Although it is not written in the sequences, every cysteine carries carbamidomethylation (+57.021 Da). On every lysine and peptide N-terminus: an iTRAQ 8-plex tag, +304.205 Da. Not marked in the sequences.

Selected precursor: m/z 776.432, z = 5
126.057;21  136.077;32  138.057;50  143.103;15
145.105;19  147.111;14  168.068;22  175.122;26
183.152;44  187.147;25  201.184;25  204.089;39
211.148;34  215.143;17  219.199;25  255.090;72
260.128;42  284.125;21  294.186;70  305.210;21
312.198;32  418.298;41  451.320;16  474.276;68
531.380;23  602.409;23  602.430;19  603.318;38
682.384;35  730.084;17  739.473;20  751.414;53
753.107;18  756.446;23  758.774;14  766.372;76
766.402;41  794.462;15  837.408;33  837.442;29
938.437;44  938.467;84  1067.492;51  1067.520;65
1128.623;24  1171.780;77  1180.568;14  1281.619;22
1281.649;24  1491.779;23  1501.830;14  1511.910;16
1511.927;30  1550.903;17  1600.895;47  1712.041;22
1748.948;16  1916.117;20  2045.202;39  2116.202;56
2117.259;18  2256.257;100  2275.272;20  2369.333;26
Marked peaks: y1 = 175.122 | y4 = 474.276 | y5 = 603.318 | y6 = 766.372 | y7 = 837.408 | y8 = 938.467 | y9 = 1067.492 | y10 = 1180.568 | y11 = 1281.619 | y13 = 1491.779 | b1 = 418.298 | b2 = 531.380 | b3 = 602.409 | b4 = 739.473 | b5 = 1171.780 | b8 = 1511.910 | b10 = 1712.041 | b12 = 1916.117 | b13 = 2045.202 | b13+++ = 682.384 | b14 = 2116.202 | b16+++ = 758.774 | y15-H2O++ = 837.442 | b16-H2O = 2256.257 | b16-H2O++ = 1128.623 | b17-H2O = 2369.333 | imm. Y = 136.077 | intact tag = 305.210
Top candidate: LLAHKPQN[Deamidated]LSFGEAASLPLTIETAYEGLER
Certainty: 0.75
Close rivals: LLAHKPQ[Deamidated]NLSFGEAASLPLTIETAYEGLER (0.15)
Neutral mass: 3877.124 Da

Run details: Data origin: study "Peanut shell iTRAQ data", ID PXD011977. Source species: Arachis hypogaea. Experimental condition: run type: fraction series; material: shell; extract: high-pH reversed-phase peptide fraction; itraq channels: mixed treatment conditions. Protein cleavage by trypsin. MS instrument: TripleTOF 5600.